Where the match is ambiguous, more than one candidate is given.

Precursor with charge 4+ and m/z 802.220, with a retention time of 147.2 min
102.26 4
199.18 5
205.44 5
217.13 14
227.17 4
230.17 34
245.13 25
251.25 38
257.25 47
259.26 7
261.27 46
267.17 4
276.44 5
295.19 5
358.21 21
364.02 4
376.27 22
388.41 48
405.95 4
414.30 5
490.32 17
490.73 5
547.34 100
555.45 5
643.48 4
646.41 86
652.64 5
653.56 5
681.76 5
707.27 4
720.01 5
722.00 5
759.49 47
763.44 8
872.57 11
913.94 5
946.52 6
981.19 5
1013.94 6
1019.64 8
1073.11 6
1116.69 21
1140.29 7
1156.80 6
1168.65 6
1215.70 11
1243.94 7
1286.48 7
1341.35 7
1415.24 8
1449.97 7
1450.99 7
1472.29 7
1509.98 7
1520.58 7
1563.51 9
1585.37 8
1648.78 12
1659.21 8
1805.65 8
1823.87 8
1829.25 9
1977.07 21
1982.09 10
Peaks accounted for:
230.17  cleaved tag
358.21  internal IPF
376.27  y1
490.32  y2
547.34  y3
646.41  y4
759.49  y5
872.57  y6
1019.64  y7
1116.69  y8
1215.70  b7
1977.07  b12
Sequence: [+229.1629]-VK[+229.1629]NVNSDK[+229.1629]SDDSIPFLLVGNK[+229.1629]
ID confidence: 99%
Modifications: a TMT 6/10/11-plex tag on the N-terminus, a TMT 6/10/11-plex tag on K2, a TMT 6/10/11-plex tag on K8 and a TMT 6/10/11-plex tag on K21
Elemental formula: C132[13C]16H245N31[15N]4O42
Calculated mass: 3204.8530 Da
Intensity explained: 44%
Bonds covered: 10 of 20
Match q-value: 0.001
Source protein: small monomeric GTPase (MGAL_10B004323, A0A8B6BL53)
Protein positions: 126-146
Taxon: Mytilus galloprovincialis
Order not fixed by the main ion series: V1-D7, K8-S12

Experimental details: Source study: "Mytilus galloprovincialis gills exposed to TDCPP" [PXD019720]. The sample under study is from Mytilus galloprovincialis. The sample: run type: fraction series; material: gills; mixed conditions: control, solvent control (acetone) and TDCPP 10 µg/L at 7 and 28 days; extract: high pH reversed-phase peptide fraction; fraction: fraction 7. The digest was prepared with trypsin. Which instrument? LTQ Orbitrap Elite.